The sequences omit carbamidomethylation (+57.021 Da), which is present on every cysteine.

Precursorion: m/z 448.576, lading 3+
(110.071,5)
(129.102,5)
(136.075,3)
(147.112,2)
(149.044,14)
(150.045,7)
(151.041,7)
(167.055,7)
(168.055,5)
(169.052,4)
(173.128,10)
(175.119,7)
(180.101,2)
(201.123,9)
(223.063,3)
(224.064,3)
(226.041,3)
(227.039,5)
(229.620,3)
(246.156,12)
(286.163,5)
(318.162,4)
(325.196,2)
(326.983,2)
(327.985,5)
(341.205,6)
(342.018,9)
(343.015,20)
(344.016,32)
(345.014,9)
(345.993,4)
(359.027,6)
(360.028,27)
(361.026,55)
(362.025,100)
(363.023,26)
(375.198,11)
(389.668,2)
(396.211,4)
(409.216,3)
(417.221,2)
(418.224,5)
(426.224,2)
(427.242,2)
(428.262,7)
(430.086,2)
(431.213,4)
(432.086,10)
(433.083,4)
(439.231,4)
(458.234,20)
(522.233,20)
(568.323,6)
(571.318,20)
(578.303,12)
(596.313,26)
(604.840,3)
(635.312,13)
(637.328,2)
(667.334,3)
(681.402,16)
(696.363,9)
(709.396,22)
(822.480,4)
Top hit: APRPSSILM(ox)EAR
How sure: 99%
Modifications: oxidation on M9
Theoretical neutral mass: 1342.7027 Da
Share of listed intensity explained: 31%
Bond coverage: 8 of 11
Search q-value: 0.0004
Source protein: Acrosin (ACR, P10323)
Precursor neutral mass: 1342.706 Da
Order taken from the database: A1-R3, P4-S5
Annotation: 175.119 y1; 246.156 y2; 286.163 y5-CH4SO++; 318.162 y5++; 325.196 b3; 375.198 y3; 409.216 y7-H2O++; 418.224 y7++; 427.242 parent-CH4SO+++; 458.234 y4-CH4SO; 522.233 y4; 568.323 a6; 571.318 y5-CH4SO; 578.303 b6-H2O; 596.313 b6; 635.312 y5; 681.402 a7; 709.396 b7; 822.480 b8

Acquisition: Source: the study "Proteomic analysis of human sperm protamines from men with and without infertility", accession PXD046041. Sample species: Homo sapiens. Conditions of this sample: material: sperm; extract: acid-extracted protamines, gel bands of protamine 1 and 2. The proteins were cleaved with trypsin. Instrument = Orbitrap Fusion Lumos.